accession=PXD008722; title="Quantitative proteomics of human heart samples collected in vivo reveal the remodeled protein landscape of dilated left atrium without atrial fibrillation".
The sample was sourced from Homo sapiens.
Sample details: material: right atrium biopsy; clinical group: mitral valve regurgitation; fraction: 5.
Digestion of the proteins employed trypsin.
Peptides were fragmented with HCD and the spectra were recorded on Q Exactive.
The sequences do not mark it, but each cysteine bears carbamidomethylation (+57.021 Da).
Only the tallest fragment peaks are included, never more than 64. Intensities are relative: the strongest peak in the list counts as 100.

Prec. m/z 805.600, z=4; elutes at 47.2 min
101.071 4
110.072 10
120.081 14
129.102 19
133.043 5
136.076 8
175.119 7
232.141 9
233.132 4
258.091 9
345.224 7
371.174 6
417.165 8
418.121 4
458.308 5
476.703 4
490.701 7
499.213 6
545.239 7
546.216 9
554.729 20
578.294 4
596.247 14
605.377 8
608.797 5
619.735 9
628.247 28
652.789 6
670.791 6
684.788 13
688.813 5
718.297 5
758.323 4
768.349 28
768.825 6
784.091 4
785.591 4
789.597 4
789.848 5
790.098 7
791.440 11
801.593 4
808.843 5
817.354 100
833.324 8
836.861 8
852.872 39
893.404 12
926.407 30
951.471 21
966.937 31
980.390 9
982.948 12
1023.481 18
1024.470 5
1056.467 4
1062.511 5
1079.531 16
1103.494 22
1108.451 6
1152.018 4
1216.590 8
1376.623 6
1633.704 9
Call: KYCEHDFQM[Oxidation]LFAPCCHQCGEFIIGR
P(correct): 99%
Other candidates: nothing close
Mods: oxidation on M9 | Formula: C139H203N39O40S5 | Monoisotopic mass: 3218.3653 Da | Stretches of unproven order: K1-H5, G19-E20
Matched peaks: y1+ +R 175.119; y2+ +G 232.141; y3+ +I 345.224; y4+ +I 458.308; y5+ +F 605.377; y7+ +GE 791.440; y8+ +C 951.471; y9+ +Q 1079.531; y10+ +H 1216.590; y10++ 608.797; y11+ +C 1376.623; y11++ 688.813; y12++ +C 768.825; y13+ +P 1633.704; y13++ 817.354; y13+++ 545.239; y14++ +A 852.872; y15++ +F 926.407; y16++ +L 982.948; y17++ +M[Oxidation] 1056.467; b5+ 718.297; b6+ +D 833.324; b6++ 417.165; b7+ +F 980.390; b7++ 490.701; b8+ +Q 1108.451; b8++ 554.729; b9++ +M[Oxidation] 628.247; b10++ +L 684.788; b11++ +F 758.323; y9-NH3+ 1062.511; y13-NH3++ 808.843; y17-CH4SO++ 1024.470; b8-NH3++ 546.216; b9-NH3++ 619.735; parent-CH4SO++++ 789.597; PC internal 258.091; PCC internal 418.121; immonium Q 101.071; immonium H 110.072; immonium F 120.081; immonium C(cam) 133.043; immonium Y 136.076; parent-CH4SO++++ isotope 789.848; parent-CH4SO++++ 2nd isotope 790.098